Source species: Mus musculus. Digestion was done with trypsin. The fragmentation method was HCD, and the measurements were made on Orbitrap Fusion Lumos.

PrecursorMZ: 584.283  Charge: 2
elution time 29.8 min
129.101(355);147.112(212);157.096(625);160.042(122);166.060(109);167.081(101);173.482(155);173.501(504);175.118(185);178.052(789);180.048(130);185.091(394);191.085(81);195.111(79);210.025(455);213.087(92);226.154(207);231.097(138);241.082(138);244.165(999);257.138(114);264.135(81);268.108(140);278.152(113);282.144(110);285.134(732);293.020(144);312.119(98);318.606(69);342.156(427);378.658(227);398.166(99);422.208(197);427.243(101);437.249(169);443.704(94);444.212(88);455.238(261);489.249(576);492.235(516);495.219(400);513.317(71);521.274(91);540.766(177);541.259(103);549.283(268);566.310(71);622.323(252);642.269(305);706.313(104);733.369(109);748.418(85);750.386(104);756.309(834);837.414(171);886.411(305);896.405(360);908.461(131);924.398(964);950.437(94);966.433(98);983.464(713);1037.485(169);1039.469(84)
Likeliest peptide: (pyro)-QRVC(cam)DNPAPK [90%]
Calculated monoisotopic mass: 1166.5502 Da
Explained intensity: 28%
Backbone bonds with an ion: 4 of 9
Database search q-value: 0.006
Precursor neutral mass: 1166.551 Da
Peak identities: 147.112 (y1); 244.165 (y2); 642.269 (b5); 756.309 (b6); 378.658 (b6^2); 924.398 (b8); 129.101 (y1-H2O); 226.154 (y2-H2O); 896.405 (a8); 398.166 (internal DNPA)
Looks chimeric with: EEASQTVGSMK, charge 2, m/z 583.77; its peaks: 278.152 (y2); 422.208 (y4); 521.274 (y5); 622.323 (y6); 750.386 (y7); 837.414 (y8); 1037.485 (y10)